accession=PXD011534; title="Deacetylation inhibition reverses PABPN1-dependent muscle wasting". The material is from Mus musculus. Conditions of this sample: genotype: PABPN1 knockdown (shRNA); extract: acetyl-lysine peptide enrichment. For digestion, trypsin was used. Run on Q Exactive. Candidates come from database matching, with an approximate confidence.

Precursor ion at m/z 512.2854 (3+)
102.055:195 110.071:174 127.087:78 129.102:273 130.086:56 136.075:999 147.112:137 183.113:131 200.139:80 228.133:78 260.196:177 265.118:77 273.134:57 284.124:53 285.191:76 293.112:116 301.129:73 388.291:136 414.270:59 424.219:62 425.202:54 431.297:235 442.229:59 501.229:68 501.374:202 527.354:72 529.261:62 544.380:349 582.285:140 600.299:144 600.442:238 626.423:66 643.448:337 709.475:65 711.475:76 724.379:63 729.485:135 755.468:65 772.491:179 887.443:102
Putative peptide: QVVDSAYEVIK(+43.01)LK
Chance of being right: 0.90
Theoretical neutral mass: 1533.8403 Da; Precursor error: -3.8 ppm; Intensity explained: 72%; Backbone bonds with an ion: 10 of 12; From protein: L-lactate dehydrogenase A chain (Ldha, P06151); Neutral mass: 1533.834 Da; Residues the ladder does not order: Q1-V2, V3-D4
Assigned peaks:
| m/z | ion |
|---|---|
| 136.075 | immonium Y |
| 544.380 | y4 |
| 643.448 | y5 |
| 129.102 | y1-18 |
| 431.297 | y3 |
| 102.055 | immonium E |
| 772.491 | y6 |
| 260.196 | y2 |
| 600.299 | b6 |
| 582.285 | b6-18 |
| 147.112 | y1 |
| 293.112 | int YE |
| 200.139 | a2 |
| 228.133 | b2 |
| 265.118 | int YE-28 |
| 285.191 | int IK(+43.01) |
| 527.354 | y4-17 |
| 626.423 | y5-17 |
| 755.468 | y6-17 |
| 424.219 | b4-18 |
| 529.261 | b5 |
| 414.270 | y3-17 |
| 442.229 | b4 |
| 130.086 | y1-17 |
| 425.202 | b4-17 |